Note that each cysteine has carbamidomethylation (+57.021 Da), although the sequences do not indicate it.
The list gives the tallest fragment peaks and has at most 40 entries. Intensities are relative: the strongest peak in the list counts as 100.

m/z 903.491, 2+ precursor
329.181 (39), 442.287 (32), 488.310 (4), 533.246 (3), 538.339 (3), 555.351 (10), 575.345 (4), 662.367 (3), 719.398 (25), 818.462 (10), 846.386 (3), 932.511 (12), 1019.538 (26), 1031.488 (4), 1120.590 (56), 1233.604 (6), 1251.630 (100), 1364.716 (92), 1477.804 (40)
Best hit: NTLLIMTSNVGSSVIEK
Match confidence: 99%
Theoretical neutral mass: 1804.9605 Da
Intensity explained: 91%
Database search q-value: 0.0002
Neutral mass: 1804.967 Da
Stretches of unproven order: N1-L3, V14-K17
Peak identities:
329.181 39 b3
442.287 32 n/a
488.310 4 y4
533.246 3 n/a
538.339 3 n/a
555.351 10 b5
575.345 4 y5
662.367 3 y6
719.398 25 y7
818.462 10 y8
846.386 3 n/a
932.511 12 y9
1019.538 26 y10
1031.488 4 n/a
1120.590 56 y11
1233.604 6 y12-H2O
1251.630 100 y12
1364.716 92 y13
1477.804 40 y14

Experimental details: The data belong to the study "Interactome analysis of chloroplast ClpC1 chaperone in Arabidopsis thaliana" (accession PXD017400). Species: Arabidopsis thaliana. Sample conditions: material: rosette leaf, StrepTactin affinity eluate. Protease: trypsin. Spectrometer: Q Exactive.